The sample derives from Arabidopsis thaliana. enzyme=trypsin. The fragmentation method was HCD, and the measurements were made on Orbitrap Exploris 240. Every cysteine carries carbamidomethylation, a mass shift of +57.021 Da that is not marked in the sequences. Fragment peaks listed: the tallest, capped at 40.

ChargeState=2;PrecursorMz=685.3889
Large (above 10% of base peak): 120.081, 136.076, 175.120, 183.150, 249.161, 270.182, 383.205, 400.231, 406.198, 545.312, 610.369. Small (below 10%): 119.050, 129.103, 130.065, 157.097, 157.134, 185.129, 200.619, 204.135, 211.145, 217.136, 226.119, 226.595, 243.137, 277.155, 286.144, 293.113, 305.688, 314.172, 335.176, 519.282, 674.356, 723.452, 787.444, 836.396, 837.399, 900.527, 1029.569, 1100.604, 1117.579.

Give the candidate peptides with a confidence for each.
  GVLAEILEPIMGK	0.90

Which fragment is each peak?
ion	m/z
a2	129.103
b2	157.097
y2	204.135
b3	270.182
y3	335.176
y5	545.312
y6	674.356
y7	787.444
y8	900.527
y9	1029.569
y10	1100.604
Likely interfering peptide: IYELMDAVDDYIPIPQR, charge 3, m/z 684.35; its peaks: y1 175.120, b2 277.155, y3 400.231, b3 406.198, b4 519.282, y5 610.369, y6 723.452